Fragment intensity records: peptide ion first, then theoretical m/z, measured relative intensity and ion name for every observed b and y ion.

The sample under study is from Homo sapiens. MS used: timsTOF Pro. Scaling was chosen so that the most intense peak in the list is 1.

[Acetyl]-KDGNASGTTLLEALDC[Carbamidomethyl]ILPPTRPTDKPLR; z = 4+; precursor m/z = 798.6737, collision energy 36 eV
343.161 <0.184> [b3],
437.699 <0.464> [b9(2+)],
494.241 <0.406> [b10(2+)],
513.351 <0.526> [y4],
550.783 <0.232> [b11(2+)],
590.844 <0.478> [y10(2+)],
615.304 <0.309> [b12(2+)],
628.378 <0.217> [y5],
639.370 <1.000> [y11(2+)],
650.823 <0.333> [b13(2+)],
672.295 <0.256> [b7],
695.912 <0.338> [y12(2+)],
752.454 <0.329> [y13(2+)],
764.878 <0.420> [b15(2+)],
773.342 <0.053> [b8],
826.478 <0.053> [y7],
832.469 <0.251> [y14(2+)],
844.893 <0.101> [b16(2+)],
874.390 <0.077> [b9],
889.983 <0.251> [y15(2+)],
946.525 <0.208> [y16(2+)],
957.977 <0.295> [b18(2+)],
982.043 <0.338> [y17(2+)],
982.579 <0.111> [y8],
987.474 <0.106> [b10],
1046.565 <0.386> [y18(2+)],
1100.558 <0.159> [b11],
1103.107 <0.111> [y19(2+)],
1229.601 <0.159> [b12],
1300.638 <0.135> [b13]

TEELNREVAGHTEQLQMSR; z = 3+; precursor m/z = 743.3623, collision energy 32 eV
360.140 <0.214> [b3],
372.188 <0.063> [b6(2+)],
393.191 <0.104> [y3],
521.250 <0.033> [y4],
565.275 <0.074> [y9(2+)],
593.785 <0.129> [y10(2+)],
618.802 <0.146> [b11(2+)],
629.304 <0.231> [y11(2+)],
634.334 <0.159> [y5],
669.326 <0.267> [b12(2+)],
678.838 <0.093> [y12(2+)],
733.847 <0.214> [b13(2+)],
743.359 <1.000> [y13(2+)],
743.368 <0.854> [b6],
762.393 <0.137> [y6],
797.876 <0.121> [b14(2+)],
854.418 <0.110> [b15(2+)],
872.411 <0.148> [b7],
878.431 <0.135> [y15(2+)],
891.435 <0.104> [y7],
934.973 <0.159> [y16(2+)],
983.968 <0.113> [b17(2+)],
992.483 <0.085> [y8],
1042.516 <0.027> [b9],
1064.016 <0.071> [y18(2+)],
1099.538 <0.157> [b10],
1236.597 <0.102> [b11],
1466.687 <0.074> [b13]

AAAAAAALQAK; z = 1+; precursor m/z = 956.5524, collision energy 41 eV
214.119 <1.000> [b3],
285.156 <0.432> [b4],
356.193 <0.631> [b5],
427.230 <0.549> [b6],
459.293 <0.117> [y4],
498.267 <0.225> [b7],
530.330 <0.838> [y5],
601.367 <0.487> [y6],
611.351 <0.423> [b8],
672.404 <0.676> [y7],
739.410 <0.469> [b9],
743.441 <0.090> [y8],
810.447 <0.297> [b10],
814.478 <0.234> [y9]

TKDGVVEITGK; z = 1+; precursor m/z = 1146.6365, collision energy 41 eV
345.177 <0.942> [b3],
501.267 <0.404> [b5],
547.309 <0.654> [y5],
646.377 <1.000> [y6],
802.467 <0.461> [y8],
842.462 <0.192> [b8],
943.509 <0.596> [b9]

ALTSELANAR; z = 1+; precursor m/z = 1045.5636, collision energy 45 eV
360.199 <0.510> [y3],
544.320 <0.529> [y5],
615.335 <0.451> [b6],
861.442 <1.000> [y8],
871.452 <0.647> [b9]

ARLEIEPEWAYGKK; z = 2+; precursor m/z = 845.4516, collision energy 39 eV
275.208 <0.639> [y2],
332.229 <0.514> [y3],
470.272 <0.750> [b4],
495.293 <0.333> [y4],
566.330 <0.319> [y5],
712.399 <1.000> [b6],
752.409 <0.667> [y6],
881.452 <0.514> [y7],
938.494 <0.667> [b8],
978.504 <0.167> [y8],
1195.611 <0.514> [b10]

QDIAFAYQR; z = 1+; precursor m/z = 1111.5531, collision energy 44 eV
303.178 <0.954> [y2],
428.214 <0.938> [b4],
466.241 <0.385> [y3],
575.282 <1.000> [b5],
646.320 <0.369> [b6],
684.346 <0.308> [y5],
755.383 <0.769> [y6],
868.468 <0.600> [y7],
937.441 <0.154> [b8],
983.495 <0.769> [y8]

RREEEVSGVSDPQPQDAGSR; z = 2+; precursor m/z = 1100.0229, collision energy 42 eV
390.210 <1.000> [y4],
442.252 <0.500> [b3],
571.295 <0.200> [b4],
700.337 <0.200> [b5],
955.459 <0.520> [y9],
1244.587 <0.460> [b11]

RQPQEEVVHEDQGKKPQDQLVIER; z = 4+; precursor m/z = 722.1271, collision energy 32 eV
285.167 <0.667> [b2],
304.162 <0.264> [y2],
379.232 <0.326> [y6(2+)],
384.685 <0.417> [b6(2+)],
417.246 <0.361> [y3],
510.278 <0.500> [b4],
516.314 <0.535> [y4],
549.301 <1.000> [y9(2+)],
552.283 <0.493> [b9(2+)],
613.349 <0.410> [y10(2+)],
616.805 <0.215> [b10(2+)],
629.398 <0.361> [y5],
639.321 <0.243> [b5],
674.318 <0.556> [b11(2+)],
677.396 <0.160> [y11(2+)],
705.907 <0.250> [y12(2+)],
738.347 <0.312> [b12(2+)],
757.457 <0.389> [y6],
766.858 <0.229> [b13(2+)],
768.363 <0.375> [b6],
769.936 <0.382> [y13(2+)],
827.450 <0.361> [y14(2+)],
830.906 <0.625> [b14(2+)],
867.432 <0.361> [b7],
872.484 <0.188> [y7],
891.971 <0.743> [y15(2+)],
894.953 <0.146> [b15(2+)],
960.500 <0.396> [y16(2+)],
966.500 <0.229> [b8],
1000.542 <0.090> [y8],
1010.035 <0.285> [y17(2+)],
1097.595 <0.549> [y9],
1225.690 <0.188> [y10]

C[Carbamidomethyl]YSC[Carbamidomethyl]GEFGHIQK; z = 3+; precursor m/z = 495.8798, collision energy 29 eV
275.171 <0.598> [y2],
324.101 <0.241> [b2],
388.255 <0.339> [y3],
411.133 <0.562> [b3],
458.238 <0.411> [y8(2+)],
525.314 <0.089> [y4],
538.253 <0.607> [y9(2+)],
571.164 <0.196> [b4],
581.769 <0.634> [y10(2+)],
582.336 <1.000> [y5],
729.404 <0.205> [y6],
757.228 <0.232> [b6],
858.447 <0.375> [y7],
915.468 <0.464> [y8],
1162.531 <0.447> [y10]